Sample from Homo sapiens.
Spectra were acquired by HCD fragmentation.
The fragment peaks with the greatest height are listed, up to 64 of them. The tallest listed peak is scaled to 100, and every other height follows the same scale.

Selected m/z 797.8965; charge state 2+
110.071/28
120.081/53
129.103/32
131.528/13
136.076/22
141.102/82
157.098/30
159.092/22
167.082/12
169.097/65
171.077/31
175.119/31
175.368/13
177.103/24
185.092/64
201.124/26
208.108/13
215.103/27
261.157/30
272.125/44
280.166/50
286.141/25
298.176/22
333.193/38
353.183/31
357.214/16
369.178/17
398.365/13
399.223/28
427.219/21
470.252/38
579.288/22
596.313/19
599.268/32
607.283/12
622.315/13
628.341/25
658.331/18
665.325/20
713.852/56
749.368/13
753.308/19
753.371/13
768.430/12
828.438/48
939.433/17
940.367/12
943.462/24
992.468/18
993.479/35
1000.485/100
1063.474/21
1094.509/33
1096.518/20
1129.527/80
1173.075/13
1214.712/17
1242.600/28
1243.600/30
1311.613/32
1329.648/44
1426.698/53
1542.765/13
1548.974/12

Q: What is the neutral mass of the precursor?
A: 1593.778 Da, the result of (m/z minus 1.00728) times 2.

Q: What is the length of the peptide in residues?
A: Residue count: 15.

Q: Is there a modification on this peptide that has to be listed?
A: No modification to report.

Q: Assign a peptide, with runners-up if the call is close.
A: PAPSLEGDLGSTHWK 99%

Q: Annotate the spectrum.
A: 1000.485 is y9; 141.102 is a2; 1129.527 is y10; 169.097 is b2; 185.092 is internal PS; 713.852 is y13++; 1426.698 is y13; 280.166 is internal PSL-H2O; 828.438 is y7; 1329.648 is y12; 333.193 is y2; 470.252 is y3; 129.103 is y1-H2O; 599.268 is internal PSLEGD; 353.183 is b4; 157.098 is internal PS-CO; 1243.600 is y11 iso1; 110.071 is imm. H; 1242.600 is y11; 201.124 is internal SL; 286.141 is internal GDL; 943.462 is y8; 159.092 is imm. W; 298.176 is internal PSL; 427.219 is internal PSLE; 665.325 is y12++; 658.331 is y5; 749.368 is y14++; 167.082 is internal PS-H2O

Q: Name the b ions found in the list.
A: b2 and b4.